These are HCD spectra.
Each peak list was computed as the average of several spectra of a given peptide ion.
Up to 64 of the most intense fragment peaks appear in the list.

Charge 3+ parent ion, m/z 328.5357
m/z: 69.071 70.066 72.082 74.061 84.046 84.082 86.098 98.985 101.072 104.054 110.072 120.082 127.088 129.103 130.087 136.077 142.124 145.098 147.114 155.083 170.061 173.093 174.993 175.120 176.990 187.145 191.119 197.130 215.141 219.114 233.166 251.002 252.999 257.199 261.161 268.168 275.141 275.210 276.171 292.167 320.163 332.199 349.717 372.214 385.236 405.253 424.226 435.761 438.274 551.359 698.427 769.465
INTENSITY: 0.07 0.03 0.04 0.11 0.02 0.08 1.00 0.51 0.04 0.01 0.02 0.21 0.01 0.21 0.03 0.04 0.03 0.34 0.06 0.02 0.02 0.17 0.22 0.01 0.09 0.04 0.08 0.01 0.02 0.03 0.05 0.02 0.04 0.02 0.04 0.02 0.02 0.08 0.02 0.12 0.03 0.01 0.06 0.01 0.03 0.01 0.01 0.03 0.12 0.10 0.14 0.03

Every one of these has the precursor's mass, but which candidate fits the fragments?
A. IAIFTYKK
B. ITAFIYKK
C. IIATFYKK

It's B: ITAFIYKK.

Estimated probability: 99%
Peak assignments:
y1++: 74.061
imm(K-NH3): 84.082
imm(L/I): 86.098
imm(F): 120.082
y1-H2O: 129.103
y1-NH3: 130.087
imm(Y): 136.077
internal TA-CO: 145.098
y1: 147.114
internal TA-H2O: 155.083
internal TA: 173.093
a2: 187.145
internal AF-CO: 191.119
b2-H2O: 197.130
b2: 215.141
internal AF: 219.114
internal FI-CO: 233.166
y2-H2O: 257.199
internal FI: 261.161
b3-H2O: 268.168
y2: 275.210
internal YK: 292.167
internal TAF: 320.163
internal AFI: 332.199
y5++: 349.717
y6++: 385.236
internal IYK: 405.253
internal FIY: 424.226
y7++: 435.761
y3: 438.274
y4: 551.359
y5: 698.427
y6: 769.465